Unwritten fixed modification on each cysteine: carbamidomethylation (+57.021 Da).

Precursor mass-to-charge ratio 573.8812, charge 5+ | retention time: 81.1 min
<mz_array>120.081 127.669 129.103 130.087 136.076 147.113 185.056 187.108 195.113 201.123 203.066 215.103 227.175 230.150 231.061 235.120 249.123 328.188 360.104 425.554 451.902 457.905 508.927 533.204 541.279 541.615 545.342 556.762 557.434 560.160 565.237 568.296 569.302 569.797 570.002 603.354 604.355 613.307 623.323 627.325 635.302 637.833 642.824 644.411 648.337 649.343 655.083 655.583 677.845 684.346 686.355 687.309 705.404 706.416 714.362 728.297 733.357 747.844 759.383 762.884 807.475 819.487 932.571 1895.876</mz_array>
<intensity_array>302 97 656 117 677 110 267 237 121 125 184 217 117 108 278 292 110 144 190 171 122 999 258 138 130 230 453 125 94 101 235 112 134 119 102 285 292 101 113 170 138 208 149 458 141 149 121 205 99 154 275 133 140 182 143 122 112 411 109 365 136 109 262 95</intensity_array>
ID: DDEFTKLLKECDPHSNEYVERLK (0.90)
Formula: C124H193N33O43S; Monoisotopic mass: 2864.3651 Da; Precursor mass error: +1.6 ppm; Matched intensity: 54%; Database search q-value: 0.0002; Protein: Eukaryotic translation initiation factor 3 subunit C (LOC113503061, A0A7E5WK01); Residues: 429-451; Organism: Trichoplusia ni; Residues whose order the peaks leave open: F4-L8, K9-D12, S15-E17, E20-L22
Fragment annotation: y11+++ 457.905, imm(Y) 136.076, y1-H2O+ 129.103, y5+ 644.411, y4+ 545.342, b12++ 747.844, imm(F) 120.081, internal PH 235.120, b2+ 231.061, y11++ 686.355, internal PHSNE 565.237, y10++ 637.833, b3+ 360.104, a2+ 203.066, y10+++ 425.554, internal KECD 533.204, y15+++ 635.302, y6+ 807.475, y9++ 569.302, internal PHSNEY 728.297, internal LL 227.175, y1-NH3+ 130.087, internal FT 249.123, y1+ 147.113, internal TK 230.150, y11-NH3++ 677.845

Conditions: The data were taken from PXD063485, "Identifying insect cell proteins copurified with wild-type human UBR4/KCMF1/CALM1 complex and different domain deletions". organism=Trichoplusia ni. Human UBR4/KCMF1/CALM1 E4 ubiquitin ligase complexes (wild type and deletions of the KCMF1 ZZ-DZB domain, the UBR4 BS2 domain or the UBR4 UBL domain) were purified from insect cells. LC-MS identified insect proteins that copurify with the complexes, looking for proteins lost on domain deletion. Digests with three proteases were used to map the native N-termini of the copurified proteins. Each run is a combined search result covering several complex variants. Recorded for this sample: strain: High Five cells; material: purified recombinant human UBR4/KCMF1/CALM1 complex with copurified insect proteins; extract: HisTrap affinity and size-exclusion purification. The sample was digested using Asp-N. MS2 spectra: HCD, acquired on Orbitrap Exploris 480.